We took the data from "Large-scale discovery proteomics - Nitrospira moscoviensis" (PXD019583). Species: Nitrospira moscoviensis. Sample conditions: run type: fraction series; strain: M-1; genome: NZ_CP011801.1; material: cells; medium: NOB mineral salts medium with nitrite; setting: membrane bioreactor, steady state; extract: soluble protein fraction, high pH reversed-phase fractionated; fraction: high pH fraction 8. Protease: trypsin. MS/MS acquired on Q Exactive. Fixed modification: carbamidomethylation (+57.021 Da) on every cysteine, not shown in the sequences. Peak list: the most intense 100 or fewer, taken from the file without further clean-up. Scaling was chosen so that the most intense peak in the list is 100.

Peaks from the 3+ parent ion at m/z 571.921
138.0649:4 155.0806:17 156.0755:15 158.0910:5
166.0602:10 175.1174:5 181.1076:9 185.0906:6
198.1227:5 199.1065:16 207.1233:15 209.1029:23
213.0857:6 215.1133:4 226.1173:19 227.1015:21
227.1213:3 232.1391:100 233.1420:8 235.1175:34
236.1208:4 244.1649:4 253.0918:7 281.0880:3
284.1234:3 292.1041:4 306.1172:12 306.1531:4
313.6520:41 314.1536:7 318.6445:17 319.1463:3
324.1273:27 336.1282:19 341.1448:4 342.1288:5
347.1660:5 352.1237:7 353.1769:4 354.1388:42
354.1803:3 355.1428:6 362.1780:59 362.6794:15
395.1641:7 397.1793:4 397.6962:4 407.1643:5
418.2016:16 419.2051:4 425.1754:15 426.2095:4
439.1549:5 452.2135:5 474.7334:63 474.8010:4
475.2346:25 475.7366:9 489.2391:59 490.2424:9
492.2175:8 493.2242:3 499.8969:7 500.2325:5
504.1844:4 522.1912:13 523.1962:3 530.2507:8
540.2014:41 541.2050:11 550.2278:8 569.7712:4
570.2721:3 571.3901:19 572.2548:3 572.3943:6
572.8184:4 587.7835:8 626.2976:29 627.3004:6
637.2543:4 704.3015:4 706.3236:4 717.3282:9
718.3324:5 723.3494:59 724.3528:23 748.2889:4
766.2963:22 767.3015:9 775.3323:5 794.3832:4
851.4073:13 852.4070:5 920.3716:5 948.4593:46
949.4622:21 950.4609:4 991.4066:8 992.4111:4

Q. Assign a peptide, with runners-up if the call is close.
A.
* TDHADPEPGAPHAADGR [very strong]

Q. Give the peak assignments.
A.
y2 232.1391
y10²⁺ 474.7334
y5 489.2391
y7²⁺ 362.1780
y7 723.3494
y10 948.4593
b3 354.1388
b5 540.2014
y6²⁺ 313.6520
PH internal 235.1175
y6 626.2976
DHA internal 324.1273
y10²⁺ iso1 475.2346
HA internal 209.1029
y7 iso1 724.3528
b7 766.2963
y10 iso1 949.4622
PE internal 227.1015
PGA internal 226.1173
b3-H2O 336.1282
PG internal 155.0806
y4 418.2016
PE-CO internal 199.1065
PH-CO internal 207.1233
b4 425.1754
y7²⁺ iso1 362.6794
b5-H2O 522.1912
y9 851.4073
b5 iso1 541.2050
y5 iso1 490.2424
b7 iso1 767.3015
y10²⁺ iso2 475.7366
HA-CO internal 181.1076
y2 iso1 233.1420
y11-H2O²⁺ 530.2507
b10 991.4066
y12²⁺ 587.7835
PHAAD internal 492.2175
y15³⁺ 499.8969
DH internal 253.0918
y6²⁺ iso1 314.1536
HAAD internal 395.1641
b3 iso1 355.1428
DP internal 213.0857
y6 iso1 627.3004
DP-CO internal 185.0906
y9 iso1 852.4070
y1 175.1174
b9 920.3716
DHAD internal 439.1549
y15³⁺ iso1 500.2325
b4-H2O 407.1643
y3 347.1660
PEPGA internal 452.2135
DPE internal 342.1288
y1-NH3 158.0910
y2-NH3 215.1133
b6 637.2543
b7-H2O 748.2889
y7-H2O²⁺ 353.1769
y10 iso2 950.4609
b10 iso1 992.4111
PH internal iso1 236.1208
y9²⁺ 426.2095
y8²⁺ 397.6962
y7-NH3 706.3236
a4 397.1793
y4 iso1 419.2051
APH internal 306.1531
y8 794.3832
b5-H2O iso1 523.1962
ADP internal 284.1234
PHAAD internal iso1 493.2242
PGA internal iso1 227.1213